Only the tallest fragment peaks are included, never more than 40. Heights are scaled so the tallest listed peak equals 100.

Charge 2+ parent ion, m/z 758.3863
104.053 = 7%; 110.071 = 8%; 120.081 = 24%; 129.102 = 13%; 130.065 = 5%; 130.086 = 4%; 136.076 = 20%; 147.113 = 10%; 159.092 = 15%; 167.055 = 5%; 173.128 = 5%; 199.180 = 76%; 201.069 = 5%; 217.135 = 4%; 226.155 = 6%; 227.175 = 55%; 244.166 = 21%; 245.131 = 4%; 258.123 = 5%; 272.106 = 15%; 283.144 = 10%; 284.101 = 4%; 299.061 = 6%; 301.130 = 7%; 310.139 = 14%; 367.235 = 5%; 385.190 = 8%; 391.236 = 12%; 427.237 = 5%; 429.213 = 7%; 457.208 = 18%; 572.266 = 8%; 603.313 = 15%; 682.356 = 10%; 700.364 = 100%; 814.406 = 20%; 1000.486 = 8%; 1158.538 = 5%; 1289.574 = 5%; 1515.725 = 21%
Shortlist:
1. IIMSAWNPPDFPK: confident, 99%
Modified residues: none
Theoretical neutral mass: 1514.7592 Da
Mass error: -0.7 ppm
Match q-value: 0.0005
Precursor neutral mass: 1514.758 Da
Residues the ladder does not order: M3-A5, P9-D10
Fragment matches: 104.053 [Imm-M], 120.081 [Imm-F], 129.102 [y1-H2O], 130.086 [y1-NH3], 147.113 [y1], 159.092 [Imm-W], 199.180 [a2], 217.135 [int IM-CO], 226.155 [y2-H2O], 227.175 [b2], 244.166 [y2], 245.131 [int IM], 258.123 [int AW], 301.130 [int WN], 310.139 [int PPD], 391.236 [y3], 427.237 [b4-H2O], 457.208 [int PPDF], 603.313 [y5], 682.356 [y6-H2O], 700.364 [y6], 814.406 [y7], 1000.486 [y8]

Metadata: Sample organism: Saccharomycopsis capsularis. The sample: strain: NRRL Y-17639; genotype: tRNA-Leu(CAG) deletion; material: cells; treatment: sporulation condition; medium: YM agar; time: 24 days at 25 °C. Proteins were proteolysed with trypsin. Source instrument: Q Exactive. Where isotope peaks gave a fragment's charge, it was converted to its singly charged m/z.